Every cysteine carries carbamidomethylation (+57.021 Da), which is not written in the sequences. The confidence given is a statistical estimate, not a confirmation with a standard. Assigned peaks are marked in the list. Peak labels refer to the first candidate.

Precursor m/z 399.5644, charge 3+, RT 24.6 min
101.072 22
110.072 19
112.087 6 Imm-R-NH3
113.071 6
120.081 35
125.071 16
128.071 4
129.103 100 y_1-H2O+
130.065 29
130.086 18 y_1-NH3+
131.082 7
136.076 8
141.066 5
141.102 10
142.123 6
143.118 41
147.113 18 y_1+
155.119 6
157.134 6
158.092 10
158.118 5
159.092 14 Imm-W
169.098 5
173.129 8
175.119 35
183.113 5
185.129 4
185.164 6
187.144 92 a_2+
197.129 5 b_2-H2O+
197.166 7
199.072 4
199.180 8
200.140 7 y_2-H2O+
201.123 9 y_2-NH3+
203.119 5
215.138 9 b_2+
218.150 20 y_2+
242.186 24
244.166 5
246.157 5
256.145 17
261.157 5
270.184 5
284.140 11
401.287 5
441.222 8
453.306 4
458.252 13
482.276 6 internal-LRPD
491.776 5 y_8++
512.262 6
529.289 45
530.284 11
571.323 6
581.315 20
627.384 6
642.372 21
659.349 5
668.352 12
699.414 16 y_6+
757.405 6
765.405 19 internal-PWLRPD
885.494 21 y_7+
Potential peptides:
* TLPWLRPDAK (confidence 99%)
Matched intensity: 39%
Observed mass: 1195.671 Da
Residues whose order the peaks leave open: T1-L2, L5-D8

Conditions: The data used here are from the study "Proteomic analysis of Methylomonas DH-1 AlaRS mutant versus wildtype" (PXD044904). Source organism: Methylomonas sp. Sample conditions: strain: DH-1; material: cells; medium: nitrate mineral salts medium with 20% methane. Proteolytic enzyme: trypsin. Note that the data were acquired on Q Exactive Plus with HCD fragmentation.